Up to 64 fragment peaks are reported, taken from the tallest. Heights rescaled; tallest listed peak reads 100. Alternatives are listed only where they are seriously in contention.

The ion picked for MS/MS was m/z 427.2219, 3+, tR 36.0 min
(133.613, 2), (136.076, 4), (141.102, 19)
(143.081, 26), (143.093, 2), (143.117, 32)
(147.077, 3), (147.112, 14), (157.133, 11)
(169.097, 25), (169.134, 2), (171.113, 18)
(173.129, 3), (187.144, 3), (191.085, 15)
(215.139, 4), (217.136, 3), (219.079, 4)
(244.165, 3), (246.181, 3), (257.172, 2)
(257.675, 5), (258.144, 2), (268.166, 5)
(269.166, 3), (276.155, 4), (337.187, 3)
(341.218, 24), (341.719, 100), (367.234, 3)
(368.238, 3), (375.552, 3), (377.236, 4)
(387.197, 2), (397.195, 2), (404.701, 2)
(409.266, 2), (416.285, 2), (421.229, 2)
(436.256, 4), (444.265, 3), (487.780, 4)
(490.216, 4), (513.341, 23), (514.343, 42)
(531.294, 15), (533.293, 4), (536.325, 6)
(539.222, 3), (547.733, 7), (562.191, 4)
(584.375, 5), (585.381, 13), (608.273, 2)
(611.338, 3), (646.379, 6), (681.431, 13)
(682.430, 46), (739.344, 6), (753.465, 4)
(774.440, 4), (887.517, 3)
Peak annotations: y9(2+) (531.29) | a2 (191.09) | y1 (147.11) | y5 (646.38) | y2 (276.16) | y6 (774.44) | y8(2+) (487.78) | y4 (533.29) | b2 (219.08) | y7(2+) (444.27) | y7 (887.52) | y2-H2O (258.14)
Likeliest peptide: SMSSLQIKEEK - 90%
PTMs: none; Molecular formula: C53H94N14O20S; Calculated mass: 1278.6490 Da; Intensity explained: 13%; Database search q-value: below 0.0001; Protein: RNA helicase (LOC100766941, G3IG25); Location: 19-29; Species: Cricetulus griseus; Residues the ladder does not order: S1-M2, K8-E9
Probable co-eluting peptide: VAPAPAVVK (2+, m/z 426.27): b2 (171.11) | y2 (246.18) | b3 (268.17) | y4 (416.29) | b5 (436.26) | y5 (513.34) | y6 (584.38) | y7 (681.43)

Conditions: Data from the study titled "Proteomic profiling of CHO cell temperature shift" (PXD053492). Species: Cricetulus griseus. The sample: strain: CHO-K1 (monoclonal antibody producing); material: cells; medium: SFM-II; treatment: 37 °C (no shift). Protease used: trypsin. The measurements used Orbitrap Eclipse as the mass spectrometer and HCD for fragmentation.